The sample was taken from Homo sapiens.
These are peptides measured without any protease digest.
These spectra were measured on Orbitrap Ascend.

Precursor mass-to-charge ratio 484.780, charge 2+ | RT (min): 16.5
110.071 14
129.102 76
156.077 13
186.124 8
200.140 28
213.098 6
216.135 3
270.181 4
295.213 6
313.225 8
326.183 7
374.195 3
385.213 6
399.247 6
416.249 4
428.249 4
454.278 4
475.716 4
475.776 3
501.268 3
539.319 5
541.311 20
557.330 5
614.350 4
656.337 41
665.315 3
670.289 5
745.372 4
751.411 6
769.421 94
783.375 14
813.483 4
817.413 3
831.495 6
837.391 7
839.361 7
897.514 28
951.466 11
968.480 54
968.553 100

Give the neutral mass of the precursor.
A neutral mass of 967.545 Da follows from (m/z − 1.00728) × 2.

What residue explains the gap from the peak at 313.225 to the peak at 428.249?
It works out to 115.024, which fits aspartate (D) (residue mass 115.027).

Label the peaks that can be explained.
Imm-H = 110.071; y1 = 156.077; b2 = 200.140; y2 = 213.098; int(SK) = 216.135; b3-H2O = 295.213; b3 = 313.225; y3 = 326.183; y7²⁺ = 385.213; b4 = 428.249; y4 = 454.278; prec-H2O²⁺ = 475.776; y5 = 541.311; y6 = 656.337; y7-H2O = 751.411; y7 = 769.421; b8 = 813.483; y8 = 897.514; prec = 968.553

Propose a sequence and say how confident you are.
AKIDSKLGH (0.99)

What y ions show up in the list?
y1, y2, y3, y4, y5, y6, y7 and y8.

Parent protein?
Eukaryotic translation initiation factor 3 subunit E (EIF3E, P60228), residues 382 to 390.